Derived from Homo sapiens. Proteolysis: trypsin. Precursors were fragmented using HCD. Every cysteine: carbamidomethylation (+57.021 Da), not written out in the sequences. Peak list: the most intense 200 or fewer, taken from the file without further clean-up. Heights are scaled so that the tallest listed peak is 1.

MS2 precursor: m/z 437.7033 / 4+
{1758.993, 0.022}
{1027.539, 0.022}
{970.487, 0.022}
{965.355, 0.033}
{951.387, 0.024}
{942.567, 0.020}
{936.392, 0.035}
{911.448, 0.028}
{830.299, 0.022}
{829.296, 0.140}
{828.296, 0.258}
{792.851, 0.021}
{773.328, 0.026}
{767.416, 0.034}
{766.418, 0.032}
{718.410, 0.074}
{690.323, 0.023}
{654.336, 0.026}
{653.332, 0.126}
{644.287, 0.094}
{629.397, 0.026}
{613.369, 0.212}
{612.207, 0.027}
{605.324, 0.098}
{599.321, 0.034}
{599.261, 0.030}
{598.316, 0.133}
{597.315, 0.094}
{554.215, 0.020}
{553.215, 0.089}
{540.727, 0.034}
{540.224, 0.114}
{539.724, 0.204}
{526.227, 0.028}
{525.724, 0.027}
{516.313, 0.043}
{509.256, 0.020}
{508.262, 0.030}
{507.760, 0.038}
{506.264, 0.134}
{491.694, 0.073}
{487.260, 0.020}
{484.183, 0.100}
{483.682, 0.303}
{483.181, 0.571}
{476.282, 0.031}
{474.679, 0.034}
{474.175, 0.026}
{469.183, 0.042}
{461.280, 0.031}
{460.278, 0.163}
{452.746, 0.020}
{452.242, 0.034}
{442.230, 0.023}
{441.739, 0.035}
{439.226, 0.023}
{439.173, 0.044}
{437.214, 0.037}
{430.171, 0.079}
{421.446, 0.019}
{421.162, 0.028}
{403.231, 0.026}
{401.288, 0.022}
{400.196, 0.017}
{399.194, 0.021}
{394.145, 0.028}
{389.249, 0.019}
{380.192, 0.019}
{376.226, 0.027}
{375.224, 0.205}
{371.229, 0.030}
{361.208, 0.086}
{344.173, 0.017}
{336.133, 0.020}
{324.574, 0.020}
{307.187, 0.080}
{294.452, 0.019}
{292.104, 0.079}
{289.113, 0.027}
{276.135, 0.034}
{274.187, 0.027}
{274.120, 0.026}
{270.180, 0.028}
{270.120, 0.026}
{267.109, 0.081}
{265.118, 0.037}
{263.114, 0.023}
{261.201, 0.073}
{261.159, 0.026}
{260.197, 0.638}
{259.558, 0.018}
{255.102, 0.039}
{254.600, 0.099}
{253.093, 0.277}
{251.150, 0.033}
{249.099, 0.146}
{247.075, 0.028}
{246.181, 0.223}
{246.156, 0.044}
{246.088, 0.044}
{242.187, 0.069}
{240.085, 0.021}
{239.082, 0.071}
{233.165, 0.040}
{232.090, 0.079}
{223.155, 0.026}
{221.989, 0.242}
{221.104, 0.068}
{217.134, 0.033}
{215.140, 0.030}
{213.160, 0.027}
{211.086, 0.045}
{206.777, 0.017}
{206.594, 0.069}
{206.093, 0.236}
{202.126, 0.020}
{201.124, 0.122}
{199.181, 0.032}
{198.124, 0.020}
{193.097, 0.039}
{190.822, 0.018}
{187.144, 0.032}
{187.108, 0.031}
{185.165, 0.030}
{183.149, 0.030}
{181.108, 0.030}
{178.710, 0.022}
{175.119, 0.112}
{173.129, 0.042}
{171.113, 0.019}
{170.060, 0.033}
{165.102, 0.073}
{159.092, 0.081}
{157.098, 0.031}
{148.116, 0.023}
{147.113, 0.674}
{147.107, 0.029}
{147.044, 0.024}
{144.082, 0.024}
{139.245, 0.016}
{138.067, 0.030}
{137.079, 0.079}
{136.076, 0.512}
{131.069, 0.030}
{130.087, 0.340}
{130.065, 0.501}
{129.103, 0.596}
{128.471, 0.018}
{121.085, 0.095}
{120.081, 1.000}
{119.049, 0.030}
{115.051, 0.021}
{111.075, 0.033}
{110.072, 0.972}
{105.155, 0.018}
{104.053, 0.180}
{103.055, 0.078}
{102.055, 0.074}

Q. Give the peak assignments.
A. 147.11 is y1 +K; 260.20 is y2 +I; 375.22 is y3 +D; 506.26 is y4 +M; 653.33 is y5 +F; 766.42 is y6 +L; 452.24 is y7++ +H; 253.09 is b2 +HD; 553.22 is b4 +WN; 491.69 is b7++ +YEH; 129.10 is y1-H2O; 130.09 is y1-NH3; 242.19 is y2-H2O; 507.76 is y8-H2O++; 421.16 is b3-H2O; 211.09 is b3-H2O++; 828.30 is b6-NH3; 965.36 is b7-NH3; 483.18 is b7-NH3++; 539.72 is b8-NH3++; 223.16 is int HL-CO; 233.17 is int LF-CO; 247.08 is int MD; 249.10 is int EH-H2O; 251.15 is int HL; 261.16 is int LF; 267.11 is int EH; 380.19 is int EHL; 394.15 is int FMD; 430.17 is int YEH; 102.06 is imm. E; 104.05 is imm. M; 110.07 is imm. H; 120.08 is imm. F; 136.08 is imm. Y; 159.09 is imm. W; 111.08 is imm. H 13C; 121.09 is imm. F 13C; 137.08 is imm. Y 13C; 148.12 is y1 13C; 261.20 is y2 13C; 376.23 is y3 13C; 452.75 is y7++ 13C; 483.68 is b7-NH3++ 13C; 484.18 is b7-NH3++ 13C2; 508.26 is y8-H2O++ 13C; 540.22 is b8-NH3++ 13C; 540.73 is b8-NH3++ 13C2; 554.22 is b4 13C; 654.34 is y5 13C; 829.30 is b6-NH3 13C; 830.30 is b6-NH3 13C2

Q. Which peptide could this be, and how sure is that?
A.
1. HDWNYEHLFMDIK (confidence 99%)

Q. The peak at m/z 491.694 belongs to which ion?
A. m/z 491.694 corresponds to b7++, i.e. the first 7 residues (HDWNYEH), charge 2+.

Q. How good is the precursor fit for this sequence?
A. By calculation the m/z is 437.7029, which means an error of +1.0 ppm.

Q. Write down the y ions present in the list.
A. y1, y2, y3, y4, y5, y6 and y7.

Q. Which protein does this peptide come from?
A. E3 ubiquitin-protein ligase RNF213 (RNF213, Q63HN8), residues 4983 to 4995.